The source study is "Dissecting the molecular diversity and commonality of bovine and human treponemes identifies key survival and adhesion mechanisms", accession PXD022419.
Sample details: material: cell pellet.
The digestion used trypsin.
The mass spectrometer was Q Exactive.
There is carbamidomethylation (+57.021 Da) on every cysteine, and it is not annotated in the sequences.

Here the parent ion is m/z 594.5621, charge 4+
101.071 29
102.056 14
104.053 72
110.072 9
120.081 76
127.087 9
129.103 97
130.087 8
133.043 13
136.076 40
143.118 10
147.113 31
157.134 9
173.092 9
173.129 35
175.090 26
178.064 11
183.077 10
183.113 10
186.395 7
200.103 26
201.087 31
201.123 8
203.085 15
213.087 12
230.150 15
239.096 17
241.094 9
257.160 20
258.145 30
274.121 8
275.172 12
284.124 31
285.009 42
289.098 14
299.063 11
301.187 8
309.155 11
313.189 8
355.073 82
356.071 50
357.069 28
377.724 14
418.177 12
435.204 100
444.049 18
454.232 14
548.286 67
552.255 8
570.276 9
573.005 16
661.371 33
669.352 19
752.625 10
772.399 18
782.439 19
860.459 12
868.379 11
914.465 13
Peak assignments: 101.071 [immonium Q]; 102.056 [immonium E]; 104.053 [immonium M]; 129.103 [y1-H2O]; 130.087 [y1-NH3]; 133.043 [immonium C(cam)]; 147.113 [y1]; 173.129 [a2]; 183.113 [b2-H2O]; 201.123 [b2]; 257.160 [y2-H2O]; 258.145 [y2-NH3]; 274.121 [int AMA]; 275.172 [y2]; 313.189 [int AQL]; 418.177 [y3-NH3]; 435.204 [y3]; 454.232 [int PENL]; 548.286 [y4]; 661.371 [y5]; 669.352 [b6]; 772.399 [y6-NH3]; 782.439 [b7]; 860.459 [y7]; 914.465 [b17 2+]
Rank 1: VTKPENLMAETVAMAQLICQK (fairly confident, 90%)
PTMs: only the fixed ones
Elemental formula: C101H175N27O32S3
Calculated monoisotopic mass: 2374.2059 Da
Share of listed intensity explained: 50%
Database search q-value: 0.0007
Protein: 3-hydroxybutyryl-CoA dehydratase (HMPREF9195_00257, A0AA87TFH5)
Protein positions: 180-200
Neutral mass: 2374.219 Da
Order not shown by the fragments: V1-T2, K3-N6, M8-M14, A15-Q16